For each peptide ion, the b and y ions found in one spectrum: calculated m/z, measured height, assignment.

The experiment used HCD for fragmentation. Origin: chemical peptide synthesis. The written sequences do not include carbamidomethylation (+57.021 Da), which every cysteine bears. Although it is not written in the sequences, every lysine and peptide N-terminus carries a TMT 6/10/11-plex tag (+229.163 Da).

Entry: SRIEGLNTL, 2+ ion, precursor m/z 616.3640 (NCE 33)
BEGIN PEAKS
132.102 | 100 [y1+]
233.150 | 430 [y2+]
347.193 | 50 [y3+]
358.219 | 610 [b4++]
386.729 | 120 [b5++]
443.271 | 180 [b6++]
500.293 | 1000 [b7++]
550.817 | 940 [b8++]
715.430 | 110 [b4+]
772.451 | 60 [b5+]
885.536 | 190 [b6+]
915.526 | 70 [y8+]
999.578 | 300 [b7+]
1100.626 | 50 [b8+]
END PEAKS

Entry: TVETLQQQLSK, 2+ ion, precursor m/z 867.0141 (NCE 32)
BEGIN PEAKS
331.218 | 740 [b1+]
376.276 | 650 [y1+]
430.286 | 560 [b2+]
463.308 | 1000 [y2+]
559.329 | 950 [b3+]
576.392 | 640 [y3+]
660.377 | 840 [b4+]
704.450 | 610 [y4+]
773.461 | 720 [b5+]
832.509 | 620 [y5+]
901.519 | 770 [b6+]
960.568 | 680 [y6+]
1029.578 | 500 [b7+]
1073.652 | 400 [y7+]
1157.636 | 540 [b8+]
1174.699 | 510 [y8+]
1270.720 | 330 [b9+]
1303.742 | 450 [y9+]
1357.752 | 210 [b10+]
1402.810 | 310 [y10+]
END PEAKS

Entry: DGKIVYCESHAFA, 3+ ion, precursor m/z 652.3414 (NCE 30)
BEGIN PEAKS
237.123 | 50 [y2+]
345.197 | 80 [b1+]
380.242 | 10 [b3++]
436.784 | 70 [b4++]
445.219 | 40 [y4+]
486.318 | 220 [b5++]
532.251 | 20 [y5+]
567.850 | 200 [b6++]
647.865 | 150 [b7++]
712.386 | 460 [b8++]
755.902 | 1000 [b9++]
805.914 | 10 [y12++]
824.432 | 70 [b10++]
859.950 | 20 [b11++]
END PEAKS

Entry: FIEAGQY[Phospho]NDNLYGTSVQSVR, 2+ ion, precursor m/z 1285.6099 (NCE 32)
BEGIN PEAKS
175.119 | 450 [y1+]
274.187 | 100 [y2+]
361.219 | 190 [y3+]
377.239 | 810 [b1+]
489.278 | 190 [y4+]
490.323 | 690 [b2+]
588.346 | 120 [y5+]
619.365 | 1000 [b3+]
675.378 | 240 [y6+]
690.402 | 660 [b4+]
747.424 | 190 [b5+]
776.426 | 130 [y7+]
833.448 | 490 [y8+]
875.482 | 230 [b6+]
996.511 | 360 [y9+]
1109.595 | 130 [y10+]
1118.512 | 110 [b7+]
1223.638 | 710 [y11+]
1232.555 | 100 [b8+]
1338.665 | 110 [y12+]
1347.582 | 360 [b9+]
1452.708 | 80 [y13+]
1461.625 | 70 [b10+]
1574.709 | 140 [b11+]
1695.737 | 50 [y14+]
1737.772 | 100 [b12+]
1794.794 | 40 [b13+]
1880.818 | 120 [y16+]
1951.855 | 160 [y17+]
END PEAKS